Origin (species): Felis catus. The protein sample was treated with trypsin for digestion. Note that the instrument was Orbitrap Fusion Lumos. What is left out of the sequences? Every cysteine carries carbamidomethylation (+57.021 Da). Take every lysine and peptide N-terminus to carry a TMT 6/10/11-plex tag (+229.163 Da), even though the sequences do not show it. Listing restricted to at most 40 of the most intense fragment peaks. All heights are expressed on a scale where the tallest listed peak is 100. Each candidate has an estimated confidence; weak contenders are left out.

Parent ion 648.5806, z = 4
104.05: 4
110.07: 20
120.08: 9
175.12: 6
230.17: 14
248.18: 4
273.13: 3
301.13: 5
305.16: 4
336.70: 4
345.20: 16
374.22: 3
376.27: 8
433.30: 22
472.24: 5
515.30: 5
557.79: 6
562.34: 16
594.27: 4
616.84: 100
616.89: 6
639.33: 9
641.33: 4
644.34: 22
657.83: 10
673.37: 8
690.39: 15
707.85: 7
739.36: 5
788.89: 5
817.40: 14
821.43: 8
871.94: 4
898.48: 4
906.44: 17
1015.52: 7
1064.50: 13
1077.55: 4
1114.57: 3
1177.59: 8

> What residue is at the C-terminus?
Lysine, K.

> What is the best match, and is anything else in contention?
- N(deam)GLEFDTGIHYVGHMQEGK - very high, 99%

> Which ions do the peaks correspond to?
433.30 y2, 644.34 b4, 110.07 imm(H), 906.44 b6, 562.34 y3, 345.20 b1, 690.39 y4, 230.17 intact tag, 817.40 b13^2+, 1064.50 b8, 657.83 b10^2+, 120.08 imm(F), 639.33 y9^2+, 1177.59 b9, 673.37 y4-NH3, 376.27 y1, 821.43 y5, 707.85 y10^2+, 1015.52 y7, 557.79 y8^2+, 788.89 b12^2+, 739.36 b11^2+, 472.24 y10^3+, 515.30 b3, 301.13 internal HY, 336.70 y4-H2O^2+, 104.05 imm(M), 273.13 internal HY-CO, 1114.57 y8, 374.22 a2

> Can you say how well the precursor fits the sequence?
The error is +1.6 ppm relative to the theoretical m/z of 648.5796.

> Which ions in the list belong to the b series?
b1, b3, b4, b6, b8, b9, b10, b11, b12 and b13.